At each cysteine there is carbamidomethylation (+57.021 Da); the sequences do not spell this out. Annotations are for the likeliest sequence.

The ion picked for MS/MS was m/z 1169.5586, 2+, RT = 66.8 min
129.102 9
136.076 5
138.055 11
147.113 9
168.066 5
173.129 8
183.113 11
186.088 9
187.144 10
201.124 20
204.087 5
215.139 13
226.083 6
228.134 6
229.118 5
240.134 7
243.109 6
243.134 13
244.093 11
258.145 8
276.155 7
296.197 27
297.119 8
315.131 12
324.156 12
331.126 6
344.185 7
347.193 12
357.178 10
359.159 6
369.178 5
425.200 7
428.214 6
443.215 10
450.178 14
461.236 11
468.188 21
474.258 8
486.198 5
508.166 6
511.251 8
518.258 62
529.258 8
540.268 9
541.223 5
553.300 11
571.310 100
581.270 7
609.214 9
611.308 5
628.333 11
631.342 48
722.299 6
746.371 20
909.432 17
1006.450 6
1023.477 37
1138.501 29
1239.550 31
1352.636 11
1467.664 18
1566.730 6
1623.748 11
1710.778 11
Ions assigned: {"y1 +K": 147.113, "y2 +E": 276.155, "y3 +A": 347.193, "y4 +N": 461.236, "y5 +G": 518.258, "y6 +I": 631.342, "y7 +D": 746.371, "y8 +Y": 909.432, "y9 +N": 1023.477, "y10 +D": 1138.501, "y11 +T": 1239.550, "y12 +I": 1352.636, "y13 +D": 1467.664, "y14 +V": 1566.730, "y15 +G": 1623.748, "y16 +S": 1710.778, "b2 +VT": 201.124, "b6": 628.333, "y1-H2O": 129.102, "y2-H2O": 258.145, "y9-NH3": 1006.450, "b2-H2O": 183.113, "b3-H2O": 296.197, "b5-NH3": 540.268, "b6-NH3": 611.308, "a2": 173.129, "internal NA": 186.088, "internal TI-CO": 187.144, "internal TI": 215.139, "internal EN-H2O": 226.083, "internal DI": 229.118, "internal GNA": 243.109, "internal IE": 243.134, "internal EN": 244.093, "internal ENA-H2O": 297.119, "internal ENA": 315.131, "internal TDN": 331.126, "internal TIE": 344.185, "internal IEN": 357.178, "internal SGVD": 359.159, "internal IENA": 428.214, "internal DNYD": 508.166, "imm Y": 136.076}
Rank 1: VTIENASGVDITDNYDIGNAEK (confidence 0.99)
Precursor error: +2.3 ppm; Cleavages seen: 17 of 21; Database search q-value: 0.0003; Taxon: Treponema denticola; Neutral mass: 2337.103 Da

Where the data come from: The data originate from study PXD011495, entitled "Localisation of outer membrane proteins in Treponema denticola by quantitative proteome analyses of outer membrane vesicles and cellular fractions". The material is from Treponema denticola ATCC 35405. The sample: strain: ATCC 35405. The proteins were cleaved with trypsin. MS/MS on Q Exactive, fragmentation by HCD.